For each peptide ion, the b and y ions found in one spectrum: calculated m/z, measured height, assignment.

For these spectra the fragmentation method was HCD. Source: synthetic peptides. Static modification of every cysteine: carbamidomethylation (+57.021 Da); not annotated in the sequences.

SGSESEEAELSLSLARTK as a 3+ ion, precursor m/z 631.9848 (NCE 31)
145.061	30	b2
147.113	9	y1
232.093	21	b3
248.160	2	y2
338.211	7	y6^2
361.135	2	b4
394.753	4	y7^2
404.262	3	y3
438.269	4	y8^2
475.299	18	y4
494.811	3	y9^2
559.332	8	y10^2
588.383	19	y5
594.851	14	y11^2
659.372	22	y12^2
675.415	55	y6
723.894	24	y13^2
767.410	100	y14^2
788.499	26	y7
831.931	35	y15^2
875.531	46	y8
903.958	17	y17^2
988.615	21	y9
1117.658	12	y10
1188.695	10	y11

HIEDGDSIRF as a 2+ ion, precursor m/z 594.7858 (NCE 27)
166.086	3	y1
251.150	51	b2
322.187	1	y2
380.193	4	b3
435.271	1	y3
495.220	7	b4
512.246	6	b9^2
522.303	16	y4
526.256	1	y9^2
637.330	1	y5
667.268	7	b6
694.352	18	y6
754.300	2	b7
809.379	16	y7
867.384	1	b8
938.421	100	y8
1051.505	36	y9

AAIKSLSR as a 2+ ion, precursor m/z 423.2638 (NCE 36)
143.081	14	b2
175.119	41	y1
256.166	3	b3
295.685	16	y5^2
375.235	12	y3
387.745	4	y7^2
462.267	100	y4
590.362	96	y5
703.446	27	y6
774.483	3	y7

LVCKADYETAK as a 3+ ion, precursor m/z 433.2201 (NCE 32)
147.113	31	y1
213.160	15	b2
218.150	23	y2
319.198	31	y3
373.190	3	b3
448.240	13	y4
463.235	21	y8^2
543.250	91	y9^2
592.784	20	y10^2
611.304	32	y5
687.349	3	b6
726.330	27	y6
797.368	100	y7
925.463	35	y8
1085.493	4	y9

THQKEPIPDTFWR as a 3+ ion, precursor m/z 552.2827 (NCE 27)
175.119	2	y1
239.114	16	b2
312.659	2	b5^2
361.185	29	b6^2
411.201	62	y6^2
417.727	47	b7^2
466.253	2	b8^2
495.267	3	b4
508.267	3	y3
516.269	1	y8^2
523.767	1	b9^2
574.291	1	b10^2
609.314	17	y4
624.310	11	b5
644.838	2	y10^2
647.825	1	b11^2
708.867	4	y11^2
721.363	3	b6
724.341	13	y5
777.397	1	y12^2
821.394	100	y6
834.447	18	b7
934.478	1	y7
1031.531	4	y8
1160.573	1	y9

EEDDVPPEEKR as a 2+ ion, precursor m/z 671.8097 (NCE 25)
175.119	2	y1
259.092	4	b2
303.214	5	y2
374.119	2	b3
378.206	14	y6^2
427.740	3	y7^2
432.257	2	y3
485.254	3	y8^2
489.146	17	b4
542.767	6	y9^2
561.299	1	y4
588.215	18	b5
607.288	3	y10^2
658.352	7	y5
685.268	1	b6
755.405	100	y6
854.473	8	y7
969.500	3	y8
1040.406	1	b9
1084.527	6	y9
1168.500	1	b10

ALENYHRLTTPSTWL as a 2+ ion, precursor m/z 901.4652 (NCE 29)
185.128	26	b2
314.171	8	b3
318.181	39	y2
419.229	13	y3
428.214	7	b4
499.264	3	b8^2
549.788	13	b9^2
600.312	33	b10^2
603.314	100	y5
648.838	5	b11^2
692.354	40	b12^2
704.361	23	y6
728.336	14	b6
742.878	59	b13^2
744.883	9	y12^2
805.409	13	y7
809.405	13	y13^2
835.918	28	b14^2
865.947	5	y14^2
884.437	25	b7
997.521	20	b8
1074.594	28	y9
1098.569	38	b9
1199.617	73	b10
1211.653	31	y10
1374.716	4	y11
1383.702	16	b12
1484.749	31	b13
1488.759	7	y12
1617.802	8	y13

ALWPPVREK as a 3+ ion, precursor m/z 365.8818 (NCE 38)
147.113	38	y1
185.128	6	b2
276.155	26	y2
314.692	12	y5^2
363.219	11	y6^2
432.257	7	y3
531.325	13	y4
628.378	100	y5
725.430	20	y6

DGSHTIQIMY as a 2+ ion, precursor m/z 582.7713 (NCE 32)
182.081	78	y1
306.143	6	b6^2
313.122	25	y2
370.172	16	b7^2
426.714	6	b8^2
498.194	22	b5
611.278	21	b6
739.337	100	b7
852.421	67	b8

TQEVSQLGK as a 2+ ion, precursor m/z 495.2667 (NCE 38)
147.113	62	y1
204.134	66	y2
230.114	100	b2
317.218	71	y3
359.156	23	b3
445.277	17	y4
458.225	8	b4
532.309	84	y5
545.257	6	b5
631.377	44	y6
760.420	68	y7

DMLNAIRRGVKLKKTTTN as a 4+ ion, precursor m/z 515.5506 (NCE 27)
133.061	63	y1
234.108	3	y2
247.075	7	b2
403.243	6	y7^2
499.301	10	b13^3
564.299	3	y5
567.348	8	y15^3
605.043	59	y16^3
609.365	11	b16^3
627.859	10	b11^2
643.047	100	b17^3
648.723	5	y17^3

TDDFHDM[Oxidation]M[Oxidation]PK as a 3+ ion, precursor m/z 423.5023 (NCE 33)
147.113	41	y1
217.082	18	b2
244.166	100	y2
391.201	15	y3
395.665	70	y6^2
469.199	31	y7^2
526.712	20	y8^2
538.236	23	y4
584.226	34	y9^2
653.263	46	y5
790.322	23	y6